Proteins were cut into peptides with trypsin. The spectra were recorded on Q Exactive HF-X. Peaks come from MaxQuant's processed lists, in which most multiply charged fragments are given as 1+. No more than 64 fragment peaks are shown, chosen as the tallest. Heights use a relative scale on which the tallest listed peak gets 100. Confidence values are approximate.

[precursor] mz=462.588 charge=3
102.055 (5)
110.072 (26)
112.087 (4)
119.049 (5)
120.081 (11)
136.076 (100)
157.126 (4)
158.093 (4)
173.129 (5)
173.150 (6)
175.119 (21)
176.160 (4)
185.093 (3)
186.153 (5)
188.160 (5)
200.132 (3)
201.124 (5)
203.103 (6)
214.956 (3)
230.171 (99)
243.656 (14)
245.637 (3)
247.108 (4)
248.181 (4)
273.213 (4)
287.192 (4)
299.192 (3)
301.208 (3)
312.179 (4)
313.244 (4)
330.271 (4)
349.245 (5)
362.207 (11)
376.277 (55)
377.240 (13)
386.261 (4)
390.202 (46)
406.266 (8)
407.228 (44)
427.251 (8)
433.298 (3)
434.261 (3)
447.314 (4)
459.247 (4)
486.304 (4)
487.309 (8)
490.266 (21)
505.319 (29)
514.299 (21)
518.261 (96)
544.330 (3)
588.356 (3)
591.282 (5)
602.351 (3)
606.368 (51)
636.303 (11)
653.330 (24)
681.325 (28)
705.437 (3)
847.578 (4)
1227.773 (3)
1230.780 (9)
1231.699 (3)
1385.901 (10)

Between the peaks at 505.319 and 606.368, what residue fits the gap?
The peaks are 101.049 apart, matching threonine (T) with residue mass 101.048.

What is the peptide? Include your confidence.
1. [TMT6plex]-C[Carbamidomethyl]QYVTEK[TMT6plex] [99%]

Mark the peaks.
mz,ion
136.076,imm. Y
230.171,intact tag
518.261,b2+
376.277,y1+
606.368,y3+
390.202,b1+
505.319,y2+
681.325,b3+
653.330,a3+
490.266,a2+
362.207,a1+
487.309,y2-H2O+
102.055,imm. E
173.129,int VT-CO
201.124,int VT
705.437,y4+
588.356,y3-H2O+

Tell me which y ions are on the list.
y1, y2, y3 and y4.

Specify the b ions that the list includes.
b1, b2 and b3.